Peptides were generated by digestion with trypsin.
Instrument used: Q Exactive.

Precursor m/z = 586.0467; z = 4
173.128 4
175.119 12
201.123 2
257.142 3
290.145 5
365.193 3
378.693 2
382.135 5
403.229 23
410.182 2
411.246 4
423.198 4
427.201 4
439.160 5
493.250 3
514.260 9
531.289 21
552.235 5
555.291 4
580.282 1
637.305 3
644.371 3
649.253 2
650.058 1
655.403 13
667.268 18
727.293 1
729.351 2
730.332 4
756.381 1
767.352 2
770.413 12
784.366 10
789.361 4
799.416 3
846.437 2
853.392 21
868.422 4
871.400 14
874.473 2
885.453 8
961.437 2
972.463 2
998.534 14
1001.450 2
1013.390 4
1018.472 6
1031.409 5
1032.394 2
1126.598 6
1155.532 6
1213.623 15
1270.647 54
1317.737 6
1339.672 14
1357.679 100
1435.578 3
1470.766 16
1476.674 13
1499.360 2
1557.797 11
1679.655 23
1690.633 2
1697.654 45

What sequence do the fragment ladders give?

The precursor appears at m/z 586.0467 with charge 4+; its neutral mass is 2340.158 Da.

y-ion series, C-terminus onward, starting at 19.018 (water plus a proton):
y1 175.119: +156.101 = R
y? 655.403: +480.284 = residues not identified by this step
y? 885.453: +230.050 = possibly D + D
y? 998.534: +113.081 = L/I
y? 1126.598: +128.064 = Q
y? 1213.623: +87.025 = S
y? 1270.647: +57.024 = G
y? 1357.679: +87.032 = S
y? 1470.766: +113.087 = L/I
y? 1557.797: +87.031 = S
Between the last y ion and the whole peptide (MH+): 783.37 = residues not identified by this step

b ladder from the N-terminus, baseline proton = 1.007:
b? 365.193: +364.186 = residues not identified by this step
b? 493.250: +128.057 = Q
b? 580.282: +87.032 = S
b? 637.305: +57.023 = G
b? 784.366: +147.061 = F
b? 871.400: +87.034 = S

So far the sequence reads [364.186]QSGFSLSGSQL[230.050][480.284]R, with masses in place of the unread parts. Each L may be isoleucine.

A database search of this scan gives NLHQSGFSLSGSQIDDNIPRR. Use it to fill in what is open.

- NLH: calculated 364.186, observed 364.186
- DD: calculated 230.054, observed 230.050
- NIPR: calculated 480.281, observed 480.284
Whole peptide: calculated 2340.157 Da, measured 2340.158.

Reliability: firm
Ions assigned:
1357.679 y(12)
1270.647 y(11)
853.392 b(8)-H2O
1470.766 y(13)
1213.623 y(10)
998.534 y(8)
871.400 b(8)
1339.672 y(12)-H2O
655.403 y(5)
175.119 y(1)
1557.797 y(14)
784.366 b(7)
885.453 y(7)
1126.598 y(9)
555.291 y(9)-NH3 2+
411.246 y(3)-NH3
427.201 b(8)-H2O 2+
868.422 y(7)-NH3
173.128 int. SL-CO
365.193 b(3)
637.305 b(6)
493.250 b(4)
201.123 int. SL
767.352 b(7)-NH3
756.381 a(7)
580.282 b(5)